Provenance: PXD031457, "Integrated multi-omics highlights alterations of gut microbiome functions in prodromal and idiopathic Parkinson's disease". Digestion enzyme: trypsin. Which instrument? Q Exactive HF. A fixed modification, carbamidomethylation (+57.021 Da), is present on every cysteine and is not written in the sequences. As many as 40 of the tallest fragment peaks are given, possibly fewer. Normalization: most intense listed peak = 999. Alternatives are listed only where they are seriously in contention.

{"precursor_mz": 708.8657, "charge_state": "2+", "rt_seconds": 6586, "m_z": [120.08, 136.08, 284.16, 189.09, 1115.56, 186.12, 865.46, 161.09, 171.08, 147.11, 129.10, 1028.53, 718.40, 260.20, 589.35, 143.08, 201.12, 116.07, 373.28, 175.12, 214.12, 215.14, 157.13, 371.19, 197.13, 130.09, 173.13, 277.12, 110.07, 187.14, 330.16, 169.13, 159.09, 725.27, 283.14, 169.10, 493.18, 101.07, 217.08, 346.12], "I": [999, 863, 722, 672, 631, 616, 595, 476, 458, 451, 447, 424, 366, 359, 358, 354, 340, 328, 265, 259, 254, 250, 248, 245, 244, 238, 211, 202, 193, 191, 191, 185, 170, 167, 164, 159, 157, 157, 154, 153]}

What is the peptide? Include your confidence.
STLSYFESEILK
Match confidence: very strong

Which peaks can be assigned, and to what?
147.11 = y1 +K, 260.20 = y2 +L, 373.28 = y3 +I, 589.35 = y5 +SE, 718.40 = y6 +E, 865.46 = y7 +F, 1028.53 = y8 +Y, 1115.56 = y9 +S, 189.09 = b2 +ST, 129.10 = y1-H2O, 130.09 = y1-NH3, 171.08 = b2-H2O, 284.16 = b3-H2O, 371.19 = b4-H2O, 161.09 = a2, 173.13 = int(LS-CO), 187.14 = int(TL-CO), 197.13 = int(TL-H2O), 201.12 = int(LS), 215.14 = int(TL), 217.08 = int(ES), 277.12 = int(FE), 330.16 = int(SEI), 346.12 = int(ESE), 120.08 = F immonium, 136.08 = Y immonium

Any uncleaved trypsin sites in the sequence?
No missed sites.

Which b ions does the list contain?
b2.